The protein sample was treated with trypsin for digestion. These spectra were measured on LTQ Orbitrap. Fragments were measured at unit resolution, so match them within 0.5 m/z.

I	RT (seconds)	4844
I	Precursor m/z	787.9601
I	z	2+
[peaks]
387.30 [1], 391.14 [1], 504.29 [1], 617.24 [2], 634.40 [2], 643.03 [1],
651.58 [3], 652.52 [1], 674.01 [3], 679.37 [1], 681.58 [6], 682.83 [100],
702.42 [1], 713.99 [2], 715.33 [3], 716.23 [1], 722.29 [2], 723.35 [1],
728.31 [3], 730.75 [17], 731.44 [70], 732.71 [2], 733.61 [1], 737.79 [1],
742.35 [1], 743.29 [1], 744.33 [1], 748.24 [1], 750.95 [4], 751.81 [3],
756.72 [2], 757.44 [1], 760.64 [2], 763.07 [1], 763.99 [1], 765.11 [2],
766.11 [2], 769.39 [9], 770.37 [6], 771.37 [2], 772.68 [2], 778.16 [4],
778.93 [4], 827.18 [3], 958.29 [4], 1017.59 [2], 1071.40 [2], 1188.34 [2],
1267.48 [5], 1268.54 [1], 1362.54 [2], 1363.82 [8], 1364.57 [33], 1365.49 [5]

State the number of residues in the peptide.
It contains 14 residues.

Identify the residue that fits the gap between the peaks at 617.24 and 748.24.
The gap is 131.00, which matches methionine (M), residue mass 131.04.

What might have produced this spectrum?
1) IPPPVIMVQNVSFK[Label:13C(6)], probability 99%

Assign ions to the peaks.
682.83 → y12^2+
731.44 → y13^2+
1364.57 → y12
1365.49 → y12 13C
1267.48 → y11
728.31 → y6
827.18 → y7
617.24 → b6
634.40 → y11^2+
748.24 → b7
1268.54 → y11 13C

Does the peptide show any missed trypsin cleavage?
No site was missed.

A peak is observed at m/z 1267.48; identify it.
The ion observed at m/z 1267.48 is y11. It represents the last 11 residues (PVIMVQNVSFK), charge 1+.

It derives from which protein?
ATP-binding cassette sub-family F member 2 (Abcf2, Q99LE6), residues 396 to 409.

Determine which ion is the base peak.
The ion y12^2+ accounts for m/z 682.83: the last 12 residues (PPVIMVQNVSFK), charge 2+.